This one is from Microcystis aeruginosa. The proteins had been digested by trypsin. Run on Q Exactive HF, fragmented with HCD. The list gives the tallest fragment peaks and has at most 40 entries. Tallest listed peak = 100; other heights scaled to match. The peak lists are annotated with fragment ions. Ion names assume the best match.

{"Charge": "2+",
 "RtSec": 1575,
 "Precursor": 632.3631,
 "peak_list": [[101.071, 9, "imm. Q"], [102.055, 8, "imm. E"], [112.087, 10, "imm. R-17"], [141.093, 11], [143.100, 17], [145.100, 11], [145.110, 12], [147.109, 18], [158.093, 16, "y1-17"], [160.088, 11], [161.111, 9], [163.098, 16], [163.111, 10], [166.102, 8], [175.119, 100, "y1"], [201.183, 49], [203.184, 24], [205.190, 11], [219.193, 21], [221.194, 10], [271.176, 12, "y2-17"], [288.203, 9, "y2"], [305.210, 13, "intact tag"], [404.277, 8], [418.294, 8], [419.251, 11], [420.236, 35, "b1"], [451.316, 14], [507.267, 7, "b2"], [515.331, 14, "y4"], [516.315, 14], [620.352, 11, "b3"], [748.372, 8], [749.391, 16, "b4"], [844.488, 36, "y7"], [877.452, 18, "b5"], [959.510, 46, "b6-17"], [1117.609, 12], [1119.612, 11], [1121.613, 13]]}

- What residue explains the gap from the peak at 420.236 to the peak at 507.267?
  That is a gap of 87.031, so it matches serine (S) (residue mass 87.032).

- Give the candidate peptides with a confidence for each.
  * (itraq8)-DSLEQVLR, probability 99%

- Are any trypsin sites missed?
  There are none.

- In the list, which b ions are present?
  b1, b2, b3, b4 and b5.

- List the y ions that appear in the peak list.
  y1, y2, y4 and y7.